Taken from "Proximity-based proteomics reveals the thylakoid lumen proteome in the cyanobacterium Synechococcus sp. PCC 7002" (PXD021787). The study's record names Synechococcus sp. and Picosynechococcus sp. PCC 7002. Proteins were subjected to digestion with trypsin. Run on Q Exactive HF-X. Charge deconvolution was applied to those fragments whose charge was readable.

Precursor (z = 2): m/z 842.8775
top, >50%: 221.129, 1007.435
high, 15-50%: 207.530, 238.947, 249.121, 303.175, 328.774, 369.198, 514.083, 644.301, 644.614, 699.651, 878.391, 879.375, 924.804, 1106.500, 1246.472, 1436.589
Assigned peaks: y3 +AGR (303.175), y8 (878.391), y9 +E (1007.435), y10 +V (1106.500), b2 +TF (249.121), a2 (221.129)
Matches:
1. TFTNDVEFSPEDAGR, 90%
Modifications: none
Elemental formula: C72H105N19O28
Precursor mass error: +1.7 ppm
Bonds covered: 5 of 14
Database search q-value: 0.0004
Precursor neutral mass: 1683.740 Da
Residues whose order the peaks leave open: T1-F2, T3-D5, F8-D12, A13-R15